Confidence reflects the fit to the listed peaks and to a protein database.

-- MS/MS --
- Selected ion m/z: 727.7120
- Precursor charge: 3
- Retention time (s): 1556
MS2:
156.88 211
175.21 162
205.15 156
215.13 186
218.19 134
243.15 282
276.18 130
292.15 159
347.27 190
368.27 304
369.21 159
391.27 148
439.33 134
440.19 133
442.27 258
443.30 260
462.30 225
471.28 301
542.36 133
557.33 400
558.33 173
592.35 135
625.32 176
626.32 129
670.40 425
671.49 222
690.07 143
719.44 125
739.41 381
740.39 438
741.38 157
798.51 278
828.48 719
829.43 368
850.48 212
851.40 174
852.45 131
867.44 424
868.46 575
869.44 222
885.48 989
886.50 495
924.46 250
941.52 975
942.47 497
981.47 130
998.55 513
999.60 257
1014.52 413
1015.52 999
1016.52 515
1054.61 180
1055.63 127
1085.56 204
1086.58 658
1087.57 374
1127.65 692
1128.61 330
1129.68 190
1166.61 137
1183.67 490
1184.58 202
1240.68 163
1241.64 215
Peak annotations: y2 (218.19); y4 (442.27); y8++ (443.30); y5 (557.33); y5 isotope (558.33); b11++ (592.35); y6 (670.40); y6 isotope (671.49); y7 (798.51); b8 (828.48); b8 isotope (829.43); y8-NH3 (868.46); y8-NH3 isotope (869.44); y8 (885.48); y8 isotope (886.50); b9-NH3 (924.46); b9 (941.52); b9 isotope (942.47); y9 (998.55); y9 isotope (999.60); b10 (1054.61); b10 isotope (1055.63); y10 (1127.65); y10 isotope (1128.61); b11-NH3 (1166.61); b11 (1183.67); b11 isotope (1184.58); y11 (1240.68)
Proposed sequence: IPSTNNSNLIEISQIDSHAK
Estimated probability: 0.99
Mods: none
Molecular formula: C92H153N27O34
Monoisotopic mass: 2180.1073 Da
Mass error: +3.1 ppm
Source protein: SMC domain protein (Nmar_1245, A9A1G2)
Protein positions: 431-450
Observed mass: 2180.114 Da
Order not shown by the fragments: I1-N8, S17-H18, A19-K20

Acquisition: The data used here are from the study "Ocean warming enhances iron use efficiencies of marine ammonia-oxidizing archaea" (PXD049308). Source organism: Nitrosopumilus maritimus SCM1. Sample conditions: strain: SCM1; material: whole cells; medium: trace metal clean medium with 1 mM ammonia. The enzyme used for digestion was trypsin. The mass spectrometer was Orbitrap Fusion. The fragment scans are low resolution (about ±0.5 m/z).